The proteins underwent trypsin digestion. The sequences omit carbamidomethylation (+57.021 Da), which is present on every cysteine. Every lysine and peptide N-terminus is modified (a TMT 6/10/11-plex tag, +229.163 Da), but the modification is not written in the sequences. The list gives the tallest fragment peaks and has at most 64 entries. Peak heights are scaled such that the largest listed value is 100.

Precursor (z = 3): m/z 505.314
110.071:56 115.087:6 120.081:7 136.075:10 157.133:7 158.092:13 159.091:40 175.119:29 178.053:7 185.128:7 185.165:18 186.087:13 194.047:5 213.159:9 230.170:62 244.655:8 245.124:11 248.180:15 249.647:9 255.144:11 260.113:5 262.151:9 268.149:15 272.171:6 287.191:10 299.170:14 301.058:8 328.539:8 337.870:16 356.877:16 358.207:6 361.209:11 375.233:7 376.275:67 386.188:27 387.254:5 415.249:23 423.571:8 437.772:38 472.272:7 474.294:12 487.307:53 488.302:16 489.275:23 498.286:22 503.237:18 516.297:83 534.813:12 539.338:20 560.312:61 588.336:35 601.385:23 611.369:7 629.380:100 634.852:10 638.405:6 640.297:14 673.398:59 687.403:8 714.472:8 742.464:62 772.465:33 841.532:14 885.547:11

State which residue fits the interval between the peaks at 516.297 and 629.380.
The distance between the peaks is 113.083, which fits the residue mass of leucine or isoleucine (L/I), 113.084.

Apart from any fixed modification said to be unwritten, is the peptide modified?
No, none to report.

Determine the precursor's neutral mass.
1512.920 Da, found by subtracting 1.00728 from the m/z and multiplying the difference by 3.

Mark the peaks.
157.133 → int(IA-CO)
158.092 → y1-NH3
175.119 → y1
185.128 → int(IA)
185.165 → int(LV-CO)
186.087 → int(AN)
213.159 → int(LV)
230.170 → whole tag
245.124 → y2-NH3
262.151 → y2
287.191 → b1
299.170 → int(IAN)
358.207 → y3-NH3
375.233 → y3
387.254 → a2
415.249 → b2
488.302 → a3
489.275 → y4
498.286 → b3-H2O
516.297 → b3
560.312 → y5
601.385 → a4
611.369 → b4-H2O
629.380 → b4
673.398 → y6
714.472 → a5
742.464 → b5
772.465 → y7
841.532 → b6
885.547 → y8

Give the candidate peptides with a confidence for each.
GQTLLVIANLSR - 0.99
Looks chimeric with: MLNVWHACPR/3 at m/z 504.93, with y2 272.171, b2 474.294, y4 503.237, b3 588.336, y5 640.297, b4 687.403